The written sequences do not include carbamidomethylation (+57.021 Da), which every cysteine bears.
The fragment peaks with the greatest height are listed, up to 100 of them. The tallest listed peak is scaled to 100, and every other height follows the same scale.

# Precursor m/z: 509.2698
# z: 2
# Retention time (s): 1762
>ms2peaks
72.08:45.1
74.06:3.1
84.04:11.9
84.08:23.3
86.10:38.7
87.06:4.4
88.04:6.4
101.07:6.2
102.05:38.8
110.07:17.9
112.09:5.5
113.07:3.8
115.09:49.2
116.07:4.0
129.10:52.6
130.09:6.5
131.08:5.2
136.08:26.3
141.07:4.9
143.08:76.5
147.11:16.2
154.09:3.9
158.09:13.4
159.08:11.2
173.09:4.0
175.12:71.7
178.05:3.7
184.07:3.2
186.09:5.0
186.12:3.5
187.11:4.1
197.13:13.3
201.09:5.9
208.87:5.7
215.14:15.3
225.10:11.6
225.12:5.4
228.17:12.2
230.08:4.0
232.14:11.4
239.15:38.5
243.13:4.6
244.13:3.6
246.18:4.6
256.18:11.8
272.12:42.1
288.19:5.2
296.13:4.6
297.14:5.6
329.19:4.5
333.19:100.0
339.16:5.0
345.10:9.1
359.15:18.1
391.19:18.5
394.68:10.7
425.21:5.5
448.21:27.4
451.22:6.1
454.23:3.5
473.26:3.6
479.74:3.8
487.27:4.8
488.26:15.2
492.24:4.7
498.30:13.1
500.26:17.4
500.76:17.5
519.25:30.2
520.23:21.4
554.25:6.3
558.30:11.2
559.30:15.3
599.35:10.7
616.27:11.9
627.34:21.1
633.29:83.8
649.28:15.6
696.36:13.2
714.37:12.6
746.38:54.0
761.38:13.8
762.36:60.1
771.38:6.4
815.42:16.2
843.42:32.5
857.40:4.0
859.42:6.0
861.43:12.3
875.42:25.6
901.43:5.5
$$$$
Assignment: VRIEESER (prob. 99%)
Mods: none
Elemental formula: C41H72N14O16
Mass error: -0.0 ppm
Explained intensity: 36%
Cleavages seen: 6 of 7
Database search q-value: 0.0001
What each peak is: immonium V 72.08 | immonium E-H2O 84.04 | immonium L/I 86.10 | immonium E 102.05 | immonium R-NH3 112.09 | y_1-NH3 158.09 | y_1 175.12 | b_2-NH3 239.15 | b_2 256.18 | y_3 391.19 | y_7-NH3^2+ 451.22 | b_4 498.30 | prec-H2O^2+ 500.26 | prec-NH3^2+ 500.76 | y_4 520.23 | a_5 599.35 | b_5 627.34 | y_5 649.28 | b_6-H2O 696.36 | b_6 714.37 | y_6 762.36 | a_7 815.42 | b_7 843.42 | y_7-NH3 901.43

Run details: The sample comes from Amycolatopsis mediterranei S699. Sample conditions: material: cells. The proteins had been digested by trypsin. MS used: Q Exactive.